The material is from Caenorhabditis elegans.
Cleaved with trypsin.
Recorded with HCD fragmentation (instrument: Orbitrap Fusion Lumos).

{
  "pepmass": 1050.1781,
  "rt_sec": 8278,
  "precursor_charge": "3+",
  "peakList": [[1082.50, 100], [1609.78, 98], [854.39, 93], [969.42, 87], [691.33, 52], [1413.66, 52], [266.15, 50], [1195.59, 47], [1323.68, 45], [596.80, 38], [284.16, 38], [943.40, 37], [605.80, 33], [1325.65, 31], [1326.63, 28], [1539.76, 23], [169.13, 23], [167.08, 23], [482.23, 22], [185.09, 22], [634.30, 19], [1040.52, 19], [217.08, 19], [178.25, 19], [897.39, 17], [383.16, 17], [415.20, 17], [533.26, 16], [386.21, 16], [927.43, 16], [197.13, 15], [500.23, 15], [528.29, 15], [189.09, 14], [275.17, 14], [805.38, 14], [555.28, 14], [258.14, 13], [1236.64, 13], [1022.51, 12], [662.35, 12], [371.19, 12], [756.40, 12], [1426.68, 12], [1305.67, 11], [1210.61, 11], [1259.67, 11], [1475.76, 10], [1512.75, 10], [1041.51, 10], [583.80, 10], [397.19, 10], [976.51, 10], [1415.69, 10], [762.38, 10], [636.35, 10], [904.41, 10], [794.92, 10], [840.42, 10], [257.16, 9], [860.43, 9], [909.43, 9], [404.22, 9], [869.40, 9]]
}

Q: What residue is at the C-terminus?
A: Lysine [K].

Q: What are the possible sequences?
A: TDPSVSAM(+15.99)VGIHNTLPVSMIIDYGTEEQK [very high, 99%]

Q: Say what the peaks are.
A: 167.08 [PS-H2O internal], 169.13 [PV-CO internal], 185.09 [PS internal], 189.09 [a2+], 197.13 [PV internal], 217.08 [b2+], 257.16 [y2-H2O+], 258.14 [y2-NH3+], 266.15 [PSV-H2O internal], 275.17 [y2+], 284.16 [PSV internal], 371.19 [PSVS internal], 383.16 [b4-H2O+], 386.21 [y3-H2O+], 404.22 [y3+], 415.20 [PVSM internal], 482.23 [b5-H2O+], 500.23 [b5+], 528.29 [PVSMI internal], 533.26 [y4+], 634.30 [y5+], 691.33 [y6+], 840.42 [b9-CH4SO+], 854.39 [y7+], 904.41 [b9+], 969.42 [y8+], 1082.50 [y9+], 1195.59 [y10+], 1326.63 [y11+], 1413.66 [y12+], 1426.68 [b14+], 1475.76 [b15-CH4SO+], 1539.76 [b15+], 1609.78 [y14+]

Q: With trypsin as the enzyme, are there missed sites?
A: No site was missed.

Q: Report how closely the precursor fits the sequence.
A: Expected m/z 1050.1774; deviation +0.7 ppm.

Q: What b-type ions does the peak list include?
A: b2, b5, b9, b14 and b15.

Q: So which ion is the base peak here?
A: Ion y9+ is the peak at m/z 1082.50: the last 9 residues (IDYGTEEQK), charge 1+.